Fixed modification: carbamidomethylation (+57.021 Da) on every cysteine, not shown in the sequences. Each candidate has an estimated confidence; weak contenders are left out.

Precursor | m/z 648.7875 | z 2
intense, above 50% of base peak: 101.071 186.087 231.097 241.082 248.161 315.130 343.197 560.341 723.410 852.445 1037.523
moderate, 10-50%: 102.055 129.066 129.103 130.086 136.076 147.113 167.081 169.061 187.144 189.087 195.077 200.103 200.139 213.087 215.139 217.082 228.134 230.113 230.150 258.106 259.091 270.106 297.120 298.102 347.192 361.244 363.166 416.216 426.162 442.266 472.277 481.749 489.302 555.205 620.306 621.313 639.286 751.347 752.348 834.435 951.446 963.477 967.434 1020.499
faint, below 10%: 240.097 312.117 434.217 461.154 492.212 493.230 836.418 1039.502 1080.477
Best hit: TDEDIECSVTK
Posterior probability: 0.90
Formula: C51H85N13O24S; Explained intensity: 15%; Backbone bonds with an ion: 5 of 10; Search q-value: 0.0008; Stretches of unproven order: T1-D2, I5-V9
Peak annotations:
mz,ion
102.055,imm. E
129.103,y1-H2O
130.086,y1-NH3
147.113,y1
189.087,a2
217.082,b2
230.150,y2-H2O
248.161,y2
461.154,b4
836.418,y7
951.446,y8

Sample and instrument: The proteins underwent trypsin digestion. Fragmentation method: HCD.